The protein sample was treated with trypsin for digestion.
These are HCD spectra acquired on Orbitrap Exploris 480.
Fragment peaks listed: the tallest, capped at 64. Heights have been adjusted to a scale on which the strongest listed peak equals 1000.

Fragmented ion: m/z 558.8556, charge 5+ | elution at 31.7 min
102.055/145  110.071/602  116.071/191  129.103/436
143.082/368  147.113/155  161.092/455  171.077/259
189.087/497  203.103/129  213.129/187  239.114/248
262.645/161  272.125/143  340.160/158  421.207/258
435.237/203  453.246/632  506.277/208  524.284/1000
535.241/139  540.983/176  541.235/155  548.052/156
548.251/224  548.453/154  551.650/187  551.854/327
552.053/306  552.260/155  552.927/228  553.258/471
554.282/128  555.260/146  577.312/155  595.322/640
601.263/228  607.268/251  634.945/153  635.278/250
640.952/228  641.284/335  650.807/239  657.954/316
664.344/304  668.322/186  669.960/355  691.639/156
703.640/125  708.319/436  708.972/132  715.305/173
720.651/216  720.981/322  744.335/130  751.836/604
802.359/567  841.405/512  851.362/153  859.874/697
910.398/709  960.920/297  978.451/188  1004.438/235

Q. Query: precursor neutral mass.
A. 2789.242 Da, found by subtracting 1.00728 from the m/z and multiplying the difference by 5.

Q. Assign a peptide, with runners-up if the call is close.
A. HTTIAASTSTTDTSDANHHPTTEHEK
Confidence: 0.99

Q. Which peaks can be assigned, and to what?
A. 147.113: y1 | 841.405: y7 | 421.207: y7^2 | 650.807: y11^2 | 708.319: y12^2 | 751.836: y13^2 | 802.359: y14^2 | 535.241: y14^3 | 859.874: y15^2 | 910.398: y16^2 | 607.268: y16^3 | 960.920: y17^2 | 640.952: y17^3 | 1004.438: y18^2 | 669.960: y18^3 | 703.640: y19^3 | 239.114: b2 | 340.160: b3 | 453.246: b4 | 524.284: b5 | 262.645: b5^2 | 595.322: b6 | 129.103: y1-H2O | 851.362: y15-NH3^2 | 435.237: b4-H2O | 506.277: b5-H2O | 577.312: b6-H2O | 664.344: b7-H2O | 555.260: p-H2O^5 | 143.082: internal AA | 161.092: internal ST-CO | 171.077: internal ST-H2O | 189.087: internal ST | 203.103: internal TT | 102.055: Imm-E | 110.071: Imm-H | 641.284: y17^3 iso1

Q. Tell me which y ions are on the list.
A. y1, y7, y11, y12, y13, y14, y15, y16, y17, y18 and y19.